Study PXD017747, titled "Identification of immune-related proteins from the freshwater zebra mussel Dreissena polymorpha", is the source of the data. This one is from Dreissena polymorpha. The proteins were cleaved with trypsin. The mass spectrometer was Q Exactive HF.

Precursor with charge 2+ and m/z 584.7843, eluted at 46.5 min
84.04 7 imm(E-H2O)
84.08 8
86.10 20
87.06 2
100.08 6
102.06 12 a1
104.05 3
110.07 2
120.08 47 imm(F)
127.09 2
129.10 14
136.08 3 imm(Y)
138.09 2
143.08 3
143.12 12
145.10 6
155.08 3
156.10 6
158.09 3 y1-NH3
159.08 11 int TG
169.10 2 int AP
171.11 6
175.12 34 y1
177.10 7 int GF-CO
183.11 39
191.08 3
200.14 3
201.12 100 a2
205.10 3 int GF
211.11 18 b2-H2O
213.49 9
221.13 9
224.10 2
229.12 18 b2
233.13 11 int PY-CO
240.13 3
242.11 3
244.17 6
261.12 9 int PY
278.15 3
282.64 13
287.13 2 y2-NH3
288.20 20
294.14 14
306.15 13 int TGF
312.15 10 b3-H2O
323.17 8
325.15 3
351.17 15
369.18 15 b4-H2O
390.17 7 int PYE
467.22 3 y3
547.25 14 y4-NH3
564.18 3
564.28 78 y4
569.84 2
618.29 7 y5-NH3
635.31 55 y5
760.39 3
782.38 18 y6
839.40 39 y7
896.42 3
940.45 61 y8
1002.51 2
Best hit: EVTGFAPYER [99%]
Modifications: none
Formula: C53H77N13O17
Matched intensity: 70%
Protein's organism: Dreissena polymorpha
Order not shown by the fragments: E1-V2, Y8-E9